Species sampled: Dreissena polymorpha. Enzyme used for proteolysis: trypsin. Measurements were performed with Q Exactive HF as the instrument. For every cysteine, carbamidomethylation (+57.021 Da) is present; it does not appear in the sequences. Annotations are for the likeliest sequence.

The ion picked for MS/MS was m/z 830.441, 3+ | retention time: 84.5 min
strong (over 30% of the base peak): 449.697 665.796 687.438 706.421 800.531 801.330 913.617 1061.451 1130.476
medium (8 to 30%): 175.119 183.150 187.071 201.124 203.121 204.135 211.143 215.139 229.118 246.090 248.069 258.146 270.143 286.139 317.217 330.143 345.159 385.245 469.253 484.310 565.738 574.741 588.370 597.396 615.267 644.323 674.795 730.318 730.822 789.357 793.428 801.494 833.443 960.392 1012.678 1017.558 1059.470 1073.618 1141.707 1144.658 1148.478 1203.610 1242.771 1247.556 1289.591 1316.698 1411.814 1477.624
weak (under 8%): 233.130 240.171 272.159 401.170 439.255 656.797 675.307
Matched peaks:
- 204.135: y2
- 317.217: y3
- 588.370: y6
- 687.438: y7
- 800.531: y8
- 913.617: y9
- 1012.678: y10
- 1141.707: y11
- 1242.771: y12
- 801.330: b7
- 401.170: b7++
- 449.697: b8++
- 1061.451: b9
- 1148.478: b10
- 574.741: b10++
- 1247.556: b11
- 674.795: b12++
- 1477.624: b13
- 1411.814: y14-NH3
- 706.421: y14-NH3++
- 1130.476: b10-H2O
- 565.738: b10-H2O++
- 615.267: b11-H2O++
- 665.796: b12-H2O++
- 730.318: b13-H2O++
- 730.822: b13-NH3++
- 201.124: int(VT)
- 229.118: int(EV)
- 272.159: int(VTA)
- 385.245: int(IVTA)
Potential peptides:
1) RPASNCDPYSVTEVIIVTAVLGK | secure, 99%
Calculated monoisotopic mass: 2488.2996 Da
Cleavages seen: 13 of 22
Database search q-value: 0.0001
Source protein: Glutamine synthetase (DPMN_150788, A0A9D4J6N6)
Species: Dreissena polymorpha